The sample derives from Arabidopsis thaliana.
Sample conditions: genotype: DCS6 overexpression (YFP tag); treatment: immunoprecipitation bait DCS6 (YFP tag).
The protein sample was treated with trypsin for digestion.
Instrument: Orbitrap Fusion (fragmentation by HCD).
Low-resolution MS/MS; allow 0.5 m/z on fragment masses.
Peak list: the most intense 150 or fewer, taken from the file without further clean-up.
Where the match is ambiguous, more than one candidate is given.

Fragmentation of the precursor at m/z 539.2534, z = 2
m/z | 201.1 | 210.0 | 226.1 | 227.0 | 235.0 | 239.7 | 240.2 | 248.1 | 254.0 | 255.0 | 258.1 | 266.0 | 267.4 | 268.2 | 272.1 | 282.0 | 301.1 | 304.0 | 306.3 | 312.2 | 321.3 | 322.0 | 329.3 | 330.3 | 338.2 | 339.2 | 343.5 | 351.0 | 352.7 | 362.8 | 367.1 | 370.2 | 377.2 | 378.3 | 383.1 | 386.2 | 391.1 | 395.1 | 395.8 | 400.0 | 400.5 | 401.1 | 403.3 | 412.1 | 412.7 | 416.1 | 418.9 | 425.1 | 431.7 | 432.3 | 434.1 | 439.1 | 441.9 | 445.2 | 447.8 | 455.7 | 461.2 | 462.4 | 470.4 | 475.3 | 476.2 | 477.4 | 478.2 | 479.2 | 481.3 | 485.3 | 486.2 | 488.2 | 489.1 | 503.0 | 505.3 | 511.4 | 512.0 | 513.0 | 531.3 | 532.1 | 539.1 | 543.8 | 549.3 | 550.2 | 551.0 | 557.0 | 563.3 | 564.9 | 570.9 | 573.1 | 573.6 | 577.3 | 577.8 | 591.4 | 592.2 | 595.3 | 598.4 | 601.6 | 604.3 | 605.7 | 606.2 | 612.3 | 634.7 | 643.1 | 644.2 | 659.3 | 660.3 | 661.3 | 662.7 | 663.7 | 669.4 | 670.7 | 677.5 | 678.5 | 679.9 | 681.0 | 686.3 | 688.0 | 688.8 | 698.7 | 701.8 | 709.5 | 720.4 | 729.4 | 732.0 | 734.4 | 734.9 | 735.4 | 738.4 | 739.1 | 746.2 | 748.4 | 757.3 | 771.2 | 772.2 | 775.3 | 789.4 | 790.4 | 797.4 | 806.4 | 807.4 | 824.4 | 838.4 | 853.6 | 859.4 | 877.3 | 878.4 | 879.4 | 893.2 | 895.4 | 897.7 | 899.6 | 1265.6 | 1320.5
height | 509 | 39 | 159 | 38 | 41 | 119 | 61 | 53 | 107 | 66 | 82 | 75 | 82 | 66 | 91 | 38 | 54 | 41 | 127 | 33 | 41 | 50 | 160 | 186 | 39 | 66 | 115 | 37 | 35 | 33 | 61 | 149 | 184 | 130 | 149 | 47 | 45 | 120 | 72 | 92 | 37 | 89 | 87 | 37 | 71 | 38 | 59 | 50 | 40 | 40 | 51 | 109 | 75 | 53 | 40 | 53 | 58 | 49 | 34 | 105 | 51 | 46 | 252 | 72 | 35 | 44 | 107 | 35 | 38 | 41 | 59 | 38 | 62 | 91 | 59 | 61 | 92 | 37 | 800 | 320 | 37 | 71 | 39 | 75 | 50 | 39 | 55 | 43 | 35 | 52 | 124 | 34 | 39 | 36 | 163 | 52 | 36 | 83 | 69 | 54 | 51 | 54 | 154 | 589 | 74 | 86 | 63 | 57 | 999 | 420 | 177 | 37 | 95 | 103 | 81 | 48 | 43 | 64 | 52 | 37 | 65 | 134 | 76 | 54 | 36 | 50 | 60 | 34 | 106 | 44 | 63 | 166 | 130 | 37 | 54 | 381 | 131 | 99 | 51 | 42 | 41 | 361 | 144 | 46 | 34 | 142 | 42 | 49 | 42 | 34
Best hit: EAAEQATAMR (near certain)
Theoretical neutral mass: 1076.4921 Da
Share of listed intensity explained: 38%
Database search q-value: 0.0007
Measured neutral mass: 1076.492 Da
Cleavage: one end was not made by the enzyme
Fragment annotation:
m/z 377.2: y3
m/z 478.2: y4
m/z 549.3: y5
m/z 677.5: y6
m/z 806.4: y7
m/z 877.3: y8
m/z 201.1: b2
m/z 272.1: b3
m/z 461.2: y4-NH3
m/z 659.3: y6-H2O
m/z 660.3: y6-NH3
m/z 330.3: y6-H2O 2+
m/z 859.4: y8-H2O
m/z 254.0: b3-H2O
m/z 383.1: b4-H2O
m/z 479.2: y4 M+1
m/z 550.2: y5 M+1
m/z 678.5: y6 M+1
m/z 807.4: y7 M+1
m/z 878.4: y8 M+1